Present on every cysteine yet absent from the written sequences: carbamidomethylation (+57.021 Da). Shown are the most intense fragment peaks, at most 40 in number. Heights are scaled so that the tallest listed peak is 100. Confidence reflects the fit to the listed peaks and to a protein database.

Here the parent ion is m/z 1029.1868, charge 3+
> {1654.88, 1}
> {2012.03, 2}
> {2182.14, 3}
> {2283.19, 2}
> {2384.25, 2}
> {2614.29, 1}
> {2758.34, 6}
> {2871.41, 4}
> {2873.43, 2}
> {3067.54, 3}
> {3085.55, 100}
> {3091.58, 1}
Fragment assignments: y15 1654.88, y18 +DLE 2012.03, y20 +GL 2182.14, y21 +T 2283.19, y22 +T 2384.25, y24 +DD 2614.29, y26 +GS 2758.34, y27 +I 2871.41, precursor 3085.55
Candidate: TLIGSDDTTGLDLEPVQRPSKDEAMAAVR (prob. 0.90)
PTMs: none; Elemental formula: C129H217N37O48S; Theoretical neutral mass: 3084.5397 Da; Mass error: -0.4 ppm; Matched intensity: 95%; Backbone bonds with an ion: 8 of 28; Organism: Caulobacter vibrioides; Precursor neutral mass: 3084.539 Da; Stretches of unproven order: T1-L2, G4-S5, G10-L11, D12-E14, P15-R29

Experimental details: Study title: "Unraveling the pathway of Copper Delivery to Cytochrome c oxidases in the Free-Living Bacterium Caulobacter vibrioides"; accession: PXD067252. The sample under study is from Caulobacter vibrioides NA1000. Enzyme used for proteolysis: trypsin. MS used: timsTOF Pro.